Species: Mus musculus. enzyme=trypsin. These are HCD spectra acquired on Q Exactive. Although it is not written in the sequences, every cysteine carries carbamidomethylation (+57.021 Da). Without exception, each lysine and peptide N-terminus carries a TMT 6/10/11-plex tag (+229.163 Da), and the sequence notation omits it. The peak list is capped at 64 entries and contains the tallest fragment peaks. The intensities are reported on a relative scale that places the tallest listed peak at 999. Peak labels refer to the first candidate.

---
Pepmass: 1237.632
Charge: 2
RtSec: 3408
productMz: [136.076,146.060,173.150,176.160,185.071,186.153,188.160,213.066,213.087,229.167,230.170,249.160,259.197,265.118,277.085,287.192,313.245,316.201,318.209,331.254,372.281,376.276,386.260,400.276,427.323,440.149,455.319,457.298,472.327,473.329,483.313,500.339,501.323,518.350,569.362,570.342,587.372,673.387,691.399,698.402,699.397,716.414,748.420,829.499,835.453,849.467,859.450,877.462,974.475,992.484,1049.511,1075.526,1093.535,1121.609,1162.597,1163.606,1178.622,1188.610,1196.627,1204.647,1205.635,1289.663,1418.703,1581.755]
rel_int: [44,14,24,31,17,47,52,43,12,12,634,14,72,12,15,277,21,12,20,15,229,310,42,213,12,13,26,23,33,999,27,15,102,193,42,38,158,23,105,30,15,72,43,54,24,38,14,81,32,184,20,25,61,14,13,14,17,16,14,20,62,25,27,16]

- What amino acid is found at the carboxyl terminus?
  Lysine, symbol K.

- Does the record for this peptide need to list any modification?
  Modified: yes (oxidation to kynurenine on W4 and oxidation on M10).

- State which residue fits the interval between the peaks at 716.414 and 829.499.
  For a gap of 113.085, the match is leucine or isoleucine (L/I), with residue mass 113.084.

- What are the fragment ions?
  136.076 imm Y
230.170 cleaved tag
259.197 a1
277.085 int(M(ox)E)
287.192 b1
372.281 a2
376.276 y1
400.276 b2
440.149 int(M(ox)EY)
455.319 y2-H2O
473.329 y2
483.313 b3-H2O
501.323 b3
569.362 y3-H2O
570.342 y3-NH3
587.372 y3
673.387 b4-H2O
691.399 b4
698.402 y4-H2O
716.414 y4
748.420 b5
829.499 y5
849.467 a6
859.450 b6-H2O
877.462 b6
974.475 b7-H2O
992.484 b7
1075.526 b8-H2O
1093.535 b8
1121.609 y7
1188.610 b9-H2O
1204.647 y8-CH4SO
1205.635 parent-CH4SO²⁺
1289.663 b10-CH4SO
1418.703 b11-CH4SO
1581.755 b12-CH4SO

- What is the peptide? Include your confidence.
  GITW(kyn)GEDTLM(ox)EYLENPK
Confidence: 90%

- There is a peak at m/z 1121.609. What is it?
  For m/z 1121.609, the assignment is y7: the last 7 residues (EYLENPK), charge 1+.

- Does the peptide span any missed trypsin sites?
  No missed cleavages.